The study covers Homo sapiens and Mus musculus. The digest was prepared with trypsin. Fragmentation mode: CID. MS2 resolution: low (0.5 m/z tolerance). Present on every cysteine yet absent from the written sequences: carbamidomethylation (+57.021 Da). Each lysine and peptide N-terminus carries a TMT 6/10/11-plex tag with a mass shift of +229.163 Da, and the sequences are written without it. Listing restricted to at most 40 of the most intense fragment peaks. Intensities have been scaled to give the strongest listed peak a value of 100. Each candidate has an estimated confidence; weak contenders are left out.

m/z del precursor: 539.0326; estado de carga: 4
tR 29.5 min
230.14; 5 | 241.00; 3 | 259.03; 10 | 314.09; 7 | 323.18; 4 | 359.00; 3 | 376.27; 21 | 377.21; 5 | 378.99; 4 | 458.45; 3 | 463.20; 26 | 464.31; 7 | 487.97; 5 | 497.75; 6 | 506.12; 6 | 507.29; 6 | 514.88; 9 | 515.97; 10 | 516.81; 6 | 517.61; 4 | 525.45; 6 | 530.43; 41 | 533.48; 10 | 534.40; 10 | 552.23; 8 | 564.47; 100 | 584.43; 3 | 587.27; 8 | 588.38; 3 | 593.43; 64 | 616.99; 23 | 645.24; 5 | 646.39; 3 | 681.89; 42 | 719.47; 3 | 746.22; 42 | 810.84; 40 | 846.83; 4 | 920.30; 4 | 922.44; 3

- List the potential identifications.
  KEEEEEEEEASK
Match probability: 99%

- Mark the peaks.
  376.27 is y1 | 377.21 is y1 13C | 463.20 is y2 | 464.31 is y2 13C | 487.97 is b4++ | 534.40 is y3 | 552.23 is b5++ | 587.27 is b1 | 588.38 is b1 13C | 616.99 is b6++ | 645.24 is y4-H2O | 646.39 is y4-H2O 13C | 719.47 is y10++ | 746.22 is b8++ | 810.84 is b9++

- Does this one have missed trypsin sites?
  The enzyme failed to cut after K1, giving a count of 1.

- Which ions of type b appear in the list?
  b1, b4, b5, b6, b8 and b9.

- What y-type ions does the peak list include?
  y1, y2, y3 and y10.